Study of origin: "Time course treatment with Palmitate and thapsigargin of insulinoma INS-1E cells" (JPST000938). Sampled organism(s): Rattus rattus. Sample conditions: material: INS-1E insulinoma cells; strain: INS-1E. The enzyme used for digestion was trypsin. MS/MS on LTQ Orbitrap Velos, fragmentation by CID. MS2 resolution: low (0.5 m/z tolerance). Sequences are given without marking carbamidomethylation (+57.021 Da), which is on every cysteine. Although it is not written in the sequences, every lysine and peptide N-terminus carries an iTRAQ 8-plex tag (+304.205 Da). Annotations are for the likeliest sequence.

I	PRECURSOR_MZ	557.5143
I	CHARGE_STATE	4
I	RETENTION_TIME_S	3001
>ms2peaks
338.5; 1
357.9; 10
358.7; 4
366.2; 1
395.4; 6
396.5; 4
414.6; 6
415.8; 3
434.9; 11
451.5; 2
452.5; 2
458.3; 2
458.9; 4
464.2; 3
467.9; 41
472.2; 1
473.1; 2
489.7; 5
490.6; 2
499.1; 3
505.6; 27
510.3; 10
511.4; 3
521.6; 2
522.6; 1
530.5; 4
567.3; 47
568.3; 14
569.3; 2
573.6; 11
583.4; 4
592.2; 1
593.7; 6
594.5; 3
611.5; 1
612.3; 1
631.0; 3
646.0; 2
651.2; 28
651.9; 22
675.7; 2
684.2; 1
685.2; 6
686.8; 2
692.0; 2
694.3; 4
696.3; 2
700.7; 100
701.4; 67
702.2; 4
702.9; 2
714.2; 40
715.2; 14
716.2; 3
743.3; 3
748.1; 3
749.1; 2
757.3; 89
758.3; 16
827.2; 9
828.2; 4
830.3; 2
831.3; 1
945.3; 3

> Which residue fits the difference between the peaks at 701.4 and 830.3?
The peaks are 128.9 apart, matching glutamate (E) with residue mass 129.0.

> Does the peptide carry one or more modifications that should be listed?
The answer is no.

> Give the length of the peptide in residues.
The peptide has 17 residues.

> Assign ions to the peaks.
{"700.7": "b10++", "757.3": "b11++", "701.4": "b4", "567.3": "y5", "714.2": "y6", "651.2": "b9++ or y11++", "568.3": "y5 isotope", "715.2": "y6 isotope", "510.3": "y4", "357.9": "y6++", "827.2": "y15-H2O++ or y7", "395.4": "y3", "702.2": "b4 isotope", "511.4": "y4 isotope", "830.3": "b5", "831.3": "b5 isotope"}

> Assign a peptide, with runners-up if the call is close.
HDGSEPCVDVLFGDGYR
How sure: 0.99

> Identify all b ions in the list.
b4, b5, b10 and b11.

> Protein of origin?
Large ribosomal subunit protein mL53 (Mrpl53, B2RYW4, Rattus norvegicus), residues 57 to 73.

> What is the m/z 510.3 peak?
Peak at m/z 510.3, assigned y4: the last 4 residues (DGYR), charge 1+.

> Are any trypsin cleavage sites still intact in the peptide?
Zero missed sites.